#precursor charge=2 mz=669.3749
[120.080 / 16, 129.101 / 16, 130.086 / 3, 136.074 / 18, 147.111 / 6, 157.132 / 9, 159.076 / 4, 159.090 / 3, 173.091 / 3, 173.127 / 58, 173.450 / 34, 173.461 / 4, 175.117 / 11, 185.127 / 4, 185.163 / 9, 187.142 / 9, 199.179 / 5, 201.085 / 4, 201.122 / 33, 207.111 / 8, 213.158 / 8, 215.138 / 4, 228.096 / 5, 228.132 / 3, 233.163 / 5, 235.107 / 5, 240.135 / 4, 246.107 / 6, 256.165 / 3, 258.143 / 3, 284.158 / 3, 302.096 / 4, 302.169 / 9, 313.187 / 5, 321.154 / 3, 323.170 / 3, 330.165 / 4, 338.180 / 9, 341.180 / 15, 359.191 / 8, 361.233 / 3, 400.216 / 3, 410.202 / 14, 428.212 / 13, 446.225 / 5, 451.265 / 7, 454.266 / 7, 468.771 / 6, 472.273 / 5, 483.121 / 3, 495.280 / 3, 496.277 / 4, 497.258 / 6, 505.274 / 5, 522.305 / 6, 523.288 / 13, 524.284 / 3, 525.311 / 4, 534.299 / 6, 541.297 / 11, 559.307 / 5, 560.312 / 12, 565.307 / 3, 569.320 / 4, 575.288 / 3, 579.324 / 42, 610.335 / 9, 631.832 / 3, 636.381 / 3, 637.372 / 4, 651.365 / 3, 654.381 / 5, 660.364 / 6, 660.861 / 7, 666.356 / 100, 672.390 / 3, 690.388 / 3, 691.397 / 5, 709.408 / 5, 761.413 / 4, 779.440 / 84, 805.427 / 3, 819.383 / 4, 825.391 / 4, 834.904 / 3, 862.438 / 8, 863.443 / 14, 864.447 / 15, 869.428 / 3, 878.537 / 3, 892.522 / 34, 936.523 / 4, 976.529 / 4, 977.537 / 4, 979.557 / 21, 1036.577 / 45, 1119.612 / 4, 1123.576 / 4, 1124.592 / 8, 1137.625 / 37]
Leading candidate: SLTGSLLSGALYR (confidence 0.99)
Modified residues: none
Molecular formula: C59H100N16O19
Calculated monoisotopic mass: 1336.7351 Da
Bonds covered: 11 of 12
Protein: L-serine dehydratase (sdaAA, C0CYW5)
Residues: 89-101
Taxon: [Clostridium] asparagiforme
Precursor neutral mass: 1336.735 Da
Peak assignments: imm Y = 136.074; internal AL-28 = 157.132; internal TG = 159.076; a2 = 173.127; y1 = 175.117; internal AL = 185.127; internal LT-28 = 187.142; b2 = 201.122; internal LT = 215.138; internal TGS-18 = 228.096; internal GSL-18 = 240.135; internal TGS = 246.107; internal GSL = 258.143; b3-18 = 284.158; b3 = 302.169; y2-17 = 321.154; y2 = 338.180; b4-18 = 341.180; b4 = 359.191; b5-18 = 428.212; b5 = 446.225; y3 = 451.265; y4-17 = 505.274; y4 = 522.305; b6-18 = 541.297; b6 = 559.307; y11-18^2+ = 560.312; y11^2+ = 569.320; y5 = 579.324; b7-18 = 654.381; precursor-18^2+ = 660.364; precursor-17^2+ = 660.861; y6 = 666.356; b7 = 672.390; y7 = 779.440; y8 = 892.522; y9 = 979.557; y10 = 1036.577; y11-18 = 1119.612; y11 = 1137.625

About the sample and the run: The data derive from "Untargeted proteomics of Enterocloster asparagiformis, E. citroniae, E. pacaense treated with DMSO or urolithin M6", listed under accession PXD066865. Proteins were proteolysed with trypsin. Run on Orbitrap Fusion.